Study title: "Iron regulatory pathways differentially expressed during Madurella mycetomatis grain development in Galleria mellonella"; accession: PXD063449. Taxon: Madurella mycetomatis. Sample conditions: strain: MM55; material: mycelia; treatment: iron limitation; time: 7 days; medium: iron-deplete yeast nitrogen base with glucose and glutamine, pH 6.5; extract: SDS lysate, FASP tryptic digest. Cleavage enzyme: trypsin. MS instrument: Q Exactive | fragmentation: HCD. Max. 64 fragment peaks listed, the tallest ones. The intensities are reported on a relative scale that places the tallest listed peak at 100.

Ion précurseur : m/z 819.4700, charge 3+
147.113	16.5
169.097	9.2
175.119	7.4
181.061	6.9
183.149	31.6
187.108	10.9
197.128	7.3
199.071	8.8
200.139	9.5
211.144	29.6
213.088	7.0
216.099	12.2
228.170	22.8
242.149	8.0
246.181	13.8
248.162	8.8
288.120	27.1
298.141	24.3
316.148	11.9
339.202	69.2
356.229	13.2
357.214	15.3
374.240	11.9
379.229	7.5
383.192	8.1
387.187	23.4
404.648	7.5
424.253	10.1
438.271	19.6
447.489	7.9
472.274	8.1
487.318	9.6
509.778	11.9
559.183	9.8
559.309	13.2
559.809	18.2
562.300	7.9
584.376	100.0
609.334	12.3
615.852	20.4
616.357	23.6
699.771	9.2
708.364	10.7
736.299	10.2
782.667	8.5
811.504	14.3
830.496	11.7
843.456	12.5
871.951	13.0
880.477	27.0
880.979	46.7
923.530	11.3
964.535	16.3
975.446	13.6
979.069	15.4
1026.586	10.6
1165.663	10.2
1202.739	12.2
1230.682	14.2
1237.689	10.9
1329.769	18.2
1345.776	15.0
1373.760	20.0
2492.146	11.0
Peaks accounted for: 147.113 y1, 246.181 y2, 374.240 y3, 487.318 y4, 584.376 y5, 811.504 y8, 1026.586 y10, 979.069 y19++, 187.108 b2, 316.148 b3, 387.187 b4, 708.364 b7, 509.778 b10++, 559.309 b11++, 1230.682 b12, 615.852 b12++, 1329.769 b13, 880.477 b18++, 228.170 y2-H2O, 356.229 y3-H2O, 357.214 y3-NH3, 169.097 b2-H2O, 298.141 b3-H2O, 843.456 b17-NH3++, 183.149 IP-CO internal, 197.128 PV internal, 211.144 IP internal, 216.099 TN internal, 242.149 LQ internal, 288.120 SEA internal, 339.202 PLQ internal, 438.271 PLQV internal, 559.809 b11++ isotope, 616.357 b12++ isotope, 880.979 b18++ isotope
Best match: VSEALHAGRPVIVTNTGGIPLQVK - 99%
Elemental formula: C109H186N32O32
Error: -1.2 ppm
Share of listed intensity explained: 71%
Bond coverage: 17 of 23
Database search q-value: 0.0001
Organism: Madurella mycetomatis
Measured neutral mass: 2455.388 Da
Residues whose order the peaks leave open: V1-S2, H6-A7, G8-P10, N15-T16